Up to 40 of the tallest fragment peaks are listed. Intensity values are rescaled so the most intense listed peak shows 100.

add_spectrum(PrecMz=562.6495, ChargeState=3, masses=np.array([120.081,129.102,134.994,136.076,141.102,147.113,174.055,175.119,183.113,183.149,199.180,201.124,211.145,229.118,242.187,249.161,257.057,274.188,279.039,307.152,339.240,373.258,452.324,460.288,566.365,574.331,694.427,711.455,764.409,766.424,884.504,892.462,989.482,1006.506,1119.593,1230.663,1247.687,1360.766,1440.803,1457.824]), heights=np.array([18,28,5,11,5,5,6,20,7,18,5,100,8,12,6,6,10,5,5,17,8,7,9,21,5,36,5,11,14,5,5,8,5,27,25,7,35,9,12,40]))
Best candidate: DLPLKLNQW[+3.9949]NSVVR
Conf.: good, 90%
PTMs: oxidation to kynurenine on W9 | Chemical formula: C75H124N22O22 | Calculated monoisotopic mass: 1684.9261 Da | Mass error: +0.4 ppm | Backbone bonds with an ion: 12 of 13 | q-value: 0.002 | Protein's organism: Saccharomyces cerevisiae | Precursor neutral mass: 1684.927 Da | Order taken from the database: D1-L2
Ion assignments: 175.119 is y1 | 183.149 is internal LP-CO | 201.124 is a2 | 211.145 is internal LP | 229.118 is b2 | 242.187 is internal LK | 274.188 is y2 | 339.240 is internal PLK | 373.258 is y3 | 452.324 is internal LPLK | 460.288 is y4 | 566.365 is internal PLKLN | 574.331 is y5 | 694.427 is internal PLKLNQ | 764.409 is y6 | 892.462 is y7 | 989.482 is y8-NH3 | 1006.506 is y8 | 1119.593 is y9 | 1230.663 is y10-NH3 | 1247.687 is y10 | 1360.766 is y11 | 1440.803 is y12-NH3 | 1457.824 is y12

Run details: Species in the dataset: Chlamydomonas reinhardtii and Saccharomyces cerevisiae. Sample details: material: cell lysate; medium: full medium with 2% glucose; extract: GFP-Trap co-immunoprecipitation, on-bead tryptic digest. Digestion of the proteins employed trypsin. Analysis was carried out on Q Exactive HF. Fragments with a clear isotope pattern were recalculated as singly charged ions.